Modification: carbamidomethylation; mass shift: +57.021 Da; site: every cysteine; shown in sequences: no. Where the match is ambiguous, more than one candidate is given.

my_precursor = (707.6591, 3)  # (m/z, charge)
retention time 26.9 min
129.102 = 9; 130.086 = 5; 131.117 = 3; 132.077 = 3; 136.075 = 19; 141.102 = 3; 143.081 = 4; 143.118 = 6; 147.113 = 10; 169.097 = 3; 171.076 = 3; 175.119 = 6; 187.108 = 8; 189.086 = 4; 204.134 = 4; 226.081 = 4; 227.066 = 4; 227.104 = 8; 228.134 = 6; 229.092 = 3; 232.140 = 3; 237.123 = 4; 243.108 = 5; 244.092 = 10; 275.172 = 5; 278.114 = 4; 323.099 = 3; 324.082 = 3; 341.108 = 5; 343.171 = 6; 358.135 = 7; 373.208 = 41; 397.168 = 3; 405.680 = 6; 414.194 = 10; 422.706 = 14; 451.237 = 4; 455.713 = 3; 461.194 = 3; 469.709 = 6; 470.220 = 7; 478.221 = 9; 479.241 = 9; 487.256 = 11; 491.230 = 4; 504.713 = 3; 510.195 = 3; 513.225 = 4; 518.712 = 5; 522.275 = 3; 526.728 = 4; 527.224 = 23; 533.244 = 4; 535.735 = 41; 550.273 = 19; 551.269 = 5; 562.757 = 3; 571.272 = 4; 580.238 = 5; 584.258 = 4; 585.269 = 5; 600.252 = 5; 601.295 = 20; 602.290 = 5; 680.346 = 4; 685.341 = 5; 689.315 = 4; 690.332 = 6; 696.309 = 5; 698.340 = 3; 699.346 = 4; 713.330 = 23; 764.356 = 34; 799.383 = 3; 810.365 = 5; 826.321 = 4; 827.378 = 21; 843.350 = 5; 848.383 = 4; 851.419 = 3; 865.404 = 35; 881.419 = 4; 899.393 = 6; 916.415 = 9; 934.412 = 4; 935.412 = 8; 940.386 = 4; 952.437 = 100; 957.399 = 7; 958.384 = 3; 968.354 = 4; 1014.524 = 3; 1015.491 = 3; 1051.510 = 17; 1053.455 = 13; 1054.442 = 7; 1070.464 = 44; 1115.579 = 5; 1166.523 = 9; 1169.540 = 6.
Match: LNNHAYNQDVSTYNNPEK (almost certain)
Mods: none
Error: -0.2 ppm
Share of listed intensity explained: 74%
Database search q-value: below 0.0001
Organism: Dicentrarchus labrax
Neutral mass: 2119.955 Da
Order not shown by the fragments: L1-N2, N3-H4, P16-E17
Fragment matches: 147.113 y1; 373.208 y3; 187.108 y3 2+; 487.256 y4; 601.295 y5; 764.356 y6; 865.404 y7; 952.437 y8; 1051.510 y9; 1166.523 y10; 228.134 b2; 479.241 b4; 550.273 b5; 713.330 b6; 827.378 b7; 414.194 b7 2+; 478.221 b8 2+; 1070.464 b9; 535.735 b9 2+; 1169.540 b10; 585.269 b10 2+; 129.102 y1-H2O; 130.086 y1-NH3; 470.220 y4-NH3; 584.258 y5-NH3; 848.383 y7-NH3; 934.412 y8-H2O; 935.412 y8-NH3; 533.244 b5-NH3; 696.309 b6-NH3; 810.365 b7-NH3; 405.680 b7-NH3 2+; 469.709 b8-NH3 2+; 1053.455 b9-NH3; 526.728 b9-H2O 2+; 527.224 b9-NH3 2+; 522.275 a5; 685.341 a6; 799.383 a7; 171.076 int ST-H2O; 189.086 int ST; 227.104 int PE; 229.092 int NN; 243.108 int NQ; 244.092 int QD; 278.114 int YN; 358.135 int NQD; 136.075 Imm-Y

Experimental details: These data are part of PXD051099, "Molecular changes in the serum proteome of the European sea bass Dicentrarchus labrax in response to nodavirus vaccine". Sample organism: Dicentrarchus labrax. The sample: material: blood serum. Enzymatic digestion was performed using trypsin. Instrument of acquisition: Orbitrap Exploris 480.